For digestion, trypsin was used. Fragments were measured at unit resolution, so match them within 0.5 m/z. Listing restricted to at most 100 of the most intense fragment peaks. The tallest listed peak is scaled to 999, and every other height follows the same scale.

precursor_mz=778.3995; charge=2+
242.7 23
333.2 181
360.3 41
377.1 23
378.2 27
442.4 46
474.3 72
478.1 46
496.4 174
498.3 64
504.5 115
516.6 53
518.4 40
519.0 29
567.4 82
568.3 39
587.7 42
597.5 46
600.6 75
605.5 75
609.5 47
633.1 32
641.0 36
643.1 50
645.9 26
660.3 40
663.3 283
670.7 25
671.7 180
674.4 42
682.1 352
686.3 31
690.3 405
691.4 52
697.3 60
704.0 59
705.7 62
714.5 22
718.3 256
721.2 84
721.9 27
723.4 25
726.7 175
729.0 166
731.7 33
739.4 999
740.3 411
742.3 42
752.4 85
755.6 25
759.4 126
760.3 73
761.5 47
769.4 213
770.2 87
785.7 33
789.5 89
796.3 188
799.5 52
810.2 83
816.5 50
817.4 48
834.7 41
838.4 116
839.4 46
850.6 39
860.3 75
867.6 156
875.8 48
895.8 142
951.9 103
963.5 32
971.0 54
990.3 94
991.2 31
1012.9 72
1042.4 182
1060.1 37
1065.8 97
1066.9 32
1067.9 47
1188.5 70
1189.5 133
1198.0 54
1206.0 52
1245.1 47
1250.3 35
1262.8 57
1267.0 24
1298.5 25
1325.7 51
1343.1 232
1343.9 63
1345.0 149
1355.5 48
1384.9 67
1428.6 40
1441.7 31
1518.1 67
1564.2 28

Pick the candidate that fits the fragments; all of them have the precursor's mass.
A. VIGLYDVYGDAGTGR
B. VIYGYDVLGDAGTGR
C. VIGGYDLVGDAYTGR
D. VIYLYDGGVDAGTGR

Result: C, VIGGYDLVGDAYTGR.

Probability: 99%
Interpreted peaks:
- 739.4: y(7)
- 740.3: y(7) isotope
- 682.1: y(6)
- 663.3: y(13)-H2O(2+)
- 718.3: b(7)
- 769.4: precursor-H2O(2+)
- 1042.4: b(11)-H2O
- 333.2: y(3)
- 496.4: y(4)
- 729.0: y(14)(2+)
- 838.4: y(8)
- 789.5: a(8)
- 721.2: y(7)-H2O
- 567.4: y(5)
- 605.5: b(6)
- 799.5: b(8)-H2O
- 1325.7: y(13)-H2O
- 839.4: y(8) isotope
- 568.3: y(5) isotope